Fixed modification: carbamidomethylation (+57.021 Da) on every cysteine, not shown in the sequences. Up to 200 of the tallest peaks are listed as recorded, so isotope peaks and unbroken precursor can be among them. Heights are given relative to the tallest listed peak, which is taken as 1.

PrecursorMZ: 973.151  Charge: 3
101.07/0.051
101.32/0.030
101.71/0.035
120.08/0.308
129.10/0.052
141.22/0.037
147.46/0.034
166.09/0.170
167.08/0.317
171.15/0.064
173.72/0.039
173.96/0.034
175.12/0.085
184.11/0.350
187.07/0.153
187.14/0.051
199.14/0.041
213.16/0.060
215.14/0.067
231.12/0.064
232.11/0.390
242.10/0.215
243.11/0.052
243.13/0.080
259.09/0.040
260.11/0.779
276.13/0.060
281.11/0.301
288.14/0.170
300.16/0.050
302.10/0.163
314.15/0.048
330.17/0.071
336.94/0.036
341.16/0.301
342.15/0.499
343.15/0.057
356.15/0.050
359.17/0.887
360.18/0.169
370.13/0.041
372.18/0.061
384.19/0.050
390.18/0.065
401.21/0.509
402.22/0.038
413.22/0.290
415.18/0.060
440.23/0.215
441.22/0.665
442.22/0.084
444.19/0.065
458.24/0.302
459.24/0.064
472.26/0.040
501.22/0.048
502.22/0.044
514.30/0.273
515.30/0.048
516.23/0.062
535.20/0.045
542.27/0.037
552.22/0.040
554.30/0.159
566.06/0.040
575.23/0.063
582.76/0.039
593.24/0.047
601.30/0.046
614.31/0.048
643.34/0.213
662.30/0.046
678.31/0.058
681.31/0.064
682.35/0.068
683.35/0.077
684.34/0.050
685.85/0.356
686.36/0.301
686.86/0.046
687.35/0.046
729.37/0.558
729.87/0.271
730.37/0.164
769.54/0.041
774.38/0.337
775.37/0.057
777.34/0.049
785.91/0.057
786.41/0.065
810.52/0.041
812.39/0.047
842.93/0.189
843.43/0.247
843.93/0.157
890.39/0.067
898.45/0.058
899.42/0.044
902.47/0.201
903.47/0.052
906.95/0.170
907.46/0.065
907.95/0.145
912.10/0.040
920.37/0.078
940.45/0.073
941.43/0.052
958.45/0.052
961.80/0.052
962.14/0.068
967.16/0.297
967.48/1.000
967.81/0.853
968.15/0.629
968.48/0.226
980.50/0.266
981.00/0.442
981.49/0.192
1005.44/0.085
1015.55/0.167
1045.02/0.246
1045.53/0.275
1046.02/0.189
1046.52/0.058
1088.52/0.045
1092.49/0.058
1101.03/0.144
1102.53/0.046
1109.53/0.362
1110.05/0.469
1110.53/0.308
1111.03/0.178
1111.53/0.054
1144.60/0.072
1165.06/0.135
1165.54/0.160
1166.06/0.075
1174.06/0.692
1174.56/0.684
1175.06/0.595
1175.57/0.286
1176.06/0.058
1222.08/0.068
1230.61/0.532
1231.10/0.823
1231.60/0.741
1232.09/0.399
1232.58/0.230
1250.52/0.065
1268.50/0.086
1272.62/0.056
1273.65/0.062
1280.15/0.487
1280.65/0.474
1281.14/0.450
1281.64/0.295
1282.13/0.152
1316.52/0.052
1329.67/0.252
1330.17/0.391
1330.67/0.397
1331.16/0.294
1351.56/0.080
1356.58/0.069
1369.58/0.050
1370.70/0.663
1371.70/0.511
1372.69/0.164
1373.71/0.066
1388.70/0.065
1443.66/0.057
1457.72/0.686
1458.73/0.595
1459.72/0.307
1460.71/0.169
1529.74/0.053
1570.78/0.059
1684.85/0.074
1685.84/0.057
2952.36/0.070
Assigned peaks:
y1 +R: 175.12
y3 +PE: 401.21
y4 +L: 514.30
y5 +E: 643.34
y6 +M: 774.38
y7 +K: 902.47
y8 +L: 1015.55
y9 +E: 1144.60
y10 +E: 1273.65
y11 +P: 1370.70
y11^2+: 685.85
y12 +S: 1457.72
y12^2+: 729.37
y13^2+ +I: 785.91
y14 +N: 1684.85
y14^2+: 842.93
y15^2+ +Q: 906.95
y16^2+ +F: 980.50
y17^2+ +E: 1045.02
y18^2+ +E: 1109.53
y19^2+ +E: 1174.06
y20^2+ +L: 1230.61
y21^2+ +V: 1280.15
y22^2+ +V: 1329.67
b2 +QM: 260.11
b3 +V: 359.17
b4 +V: 458.24
b8: 958.45
y3-NH3: 384.19
y15-NH3^2+: 898.45
y18-NH3^2+: 1101.03
y19-H2O^2+: 1165.06
y20-NH3^2+: 1222.08
b2-H2O: 242.10
b3-H2O: 341.16
b3-NH3: 342.15
b4-H2O: 440.23
b4-NH3: 441.22
b5-NH3: 554.30
b6-H2O: 682.35
b6-NH3: 683.35
b7-NH3: 812.39
b8-H2O: 940.45
b8-NH3: 941.43
b12-NH3: 1443.66
b13-H2O: 1529.74
a1: 101.07
a2: 232.11
parent-NH3^3+: 967.48
int. VV-CO: 171.15
int. VV: 199.14
int. VL: 213.16
int. LE-CO: 215.14
int. MV: 231.12
int. QN: 243.11
int. LE: 243.13
int. EE: 259.09
int. FQ: 276.13
int. PEE: 356.15
int. LEE: 372.18
int. FQN: 390.18
int. LEEE: 501.22
int. EEEF: 535.20
imm. F: 120.08
b3-NH3 isotope: 343.15
b3 isotope: 360.18
y3 isotope: 402.22
b4-NH3 isotope: 442.22
b4 isotope: 459.24
y4 isotope: 515.30
b6-NH3 isotope: 684.34
y11^2+ isotope: 686.36
y11^2+ 2nd isotope: 686.86
y12^2+ isotope: 729.87
y12^2+ 2nd isotope: 730.37
y13^2+ isotope: 786.41
y14^2+ isotope: 843.43
y14^2+ 2nd isotope: 843.93
y7 isotope: 903.47
y15^2+ isotope: 907.46
parent-NH3^3+ isotope: 967.81
parent-NH3^3+ 2nd isotope: 968.15
parent-NH3^3+ 3rd isotope: 968.48
y16^2+ isotope: 981.00
y16^2+ 2nd isotope: 981.49
y17^2+ isotope: 1045.53
y17^2+ 2nd isotope: 1046.02
y17^2+ 3rd isotope: 1046.52
y18^2+ isotope: 1110.05
y19^2+ isotope: 1174.56
y19^2+ 2nd isotope: 1175.06
y19^2+ 3rd isotope: 1175.57
y21^2+ isotope: 1280.65
y21^2+ 2nd isotope: 1281.14
y21^2+ 3rd isotope: 1281.64
y22^2+ isotope: 1330.17
y22^2+ 2nd isotope: 1330.67
y22^2+ 3rd isotope: 1331.16
y11 isotope: 1371.70
y11 2nd isotope: 1372.69
y12 isotope: 1458.73
y12 2nd isotope: 1459.72
y12 3rd isotope: 1460.71
y14 isotope: 1685.84
Peptide call: QMVVLEEEFQNISPEELKMELPER - very strong, 99%
Matched intensity: 75%; Source protein: Glia maturation factor gamma (GMFG, O60234); Taxon: Homo sapiens; Observed mass: 2916.431 Da; Order not fixed by the main ion series: Q1-M2, P22-E23

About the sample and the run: Origin (species): Homo sapiens. Sample conditions: extract: whole proteome; method: triplex SILAC (light/medium/heavy), basic reversed-phase fractionation, Q Exactive; silac mix: light lenalidomide 1 uM, medium lenalidomide 10 uM, heavy DMSO; fraction: 04. The protease used was trypsin. Fragmentation = HCD.